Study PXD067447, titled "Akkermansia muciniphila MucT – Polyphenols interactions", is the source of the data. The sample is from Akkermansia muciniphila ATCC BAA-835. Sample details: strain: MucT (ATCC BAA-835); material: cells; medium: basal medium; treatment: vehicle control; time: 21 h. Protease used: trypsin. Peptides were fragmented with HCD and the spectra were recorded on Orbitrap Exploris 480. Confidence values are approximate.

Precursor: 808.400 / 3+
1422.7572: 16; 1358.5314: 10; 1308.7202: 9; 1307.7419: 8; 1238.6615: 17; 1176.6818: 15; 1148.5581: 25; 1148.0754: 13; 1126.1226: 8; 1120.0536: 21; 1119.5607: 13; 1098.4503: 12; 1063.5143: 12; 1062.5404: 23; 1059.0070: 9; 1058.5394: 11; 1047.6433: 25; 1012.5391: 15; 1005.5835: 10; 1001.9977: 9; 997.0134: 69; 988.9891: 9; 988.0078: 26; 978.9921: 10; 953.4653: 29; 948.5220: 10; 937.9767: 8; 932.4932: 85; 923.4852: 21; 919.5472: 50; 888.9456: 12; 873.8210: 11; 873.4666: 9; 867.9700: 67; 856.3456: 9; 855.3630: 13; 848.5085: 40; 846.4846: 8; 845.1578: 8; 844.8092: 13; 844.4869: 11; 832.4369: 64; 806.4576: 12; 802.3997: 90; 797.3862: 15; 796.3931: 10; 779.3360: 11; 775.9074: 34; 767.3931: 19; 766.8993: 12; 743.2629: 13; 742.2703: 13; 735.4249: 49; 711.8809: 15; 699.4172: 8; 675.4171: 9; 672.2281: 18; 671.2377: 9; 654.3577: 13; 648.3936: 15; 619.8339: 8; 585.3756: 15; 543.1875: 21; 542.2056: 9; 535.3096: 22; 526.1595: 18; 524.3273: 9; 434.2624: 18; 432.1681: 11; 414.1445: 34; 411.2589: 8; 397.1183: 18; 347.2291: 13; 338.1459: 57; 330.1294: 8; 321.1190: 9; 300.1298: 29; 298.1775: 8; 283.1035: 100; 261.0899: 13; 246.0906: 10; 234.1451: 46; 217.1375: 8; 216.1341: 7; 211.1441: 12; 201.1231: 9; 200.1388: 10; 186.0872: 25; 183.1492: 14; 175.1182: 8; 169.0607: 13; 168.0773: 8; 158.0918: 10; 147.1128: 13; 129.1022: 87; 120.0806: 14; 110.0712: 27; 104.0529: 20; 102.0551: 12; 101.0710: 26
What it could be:
1) QGNMEEALQDMEKALSLTSISK, probability 99%
Modified residues: none
Elemental formula: C100H171N27O38S2
Monoisotopic mass: 2422.1720 Da
Share of listed intensity explained: 68%
Bonds covered: 19 of 21
Protein: Redoxin domain protein (Amuc_0260, B2UMF4)
What each peak is:
ion	m/z
a1	101.0710
immonium E	102.0551
immonium M	104.0529
y1-H2O	129.1022
y1	147.1128
a2	158.0918
b2-H2O	168.0773
b2-NH3	169.0607
b2	186.0872
internal KA	200.1388
internal LS	201.1231
y2-H2O	216.1341
y2	234.1451
internal NM	246.0906
internal ME	261.0899
b3-NH3	283.1035
b3	300.1298
internal EEA	330.1294
y3	347.2291
b4-NH3	414.1445
y4	434.2624
y10^2	524.3273
y5	535.3096
b5-H2O	542.2056
b5-NH3	543.1875
y6	648.3936
b6-H2O	671.2377
b6-NH3	672.2281
y13^2	711.8809
y7	735.4249
b7-NH3	743.2629
y14-H2O^2	766.8993
y14-NH3^2	767.3931
y14^2	775.9074
b14-H2O^2	779.3360
precursor-H2O^3	802.3997
y8	848.5085
b8-H2O	855.3630
b8-NH3	856.3456
y16^2	867.9700
y9	919.5472
y17-H2O^2	923.4852
y17^2	932.4932
y18-H2O^2	988.0078
y18^2	997.0134
y10	1047.6433
y19^2	1062.5404
b10-H2O	1098.4503
y20^2	1119.5607
y20^2 iso1	1120.0536
y21^2	1148.0754
y11	1176.6818
b12-H2O	1358.5314
y13	1422.7572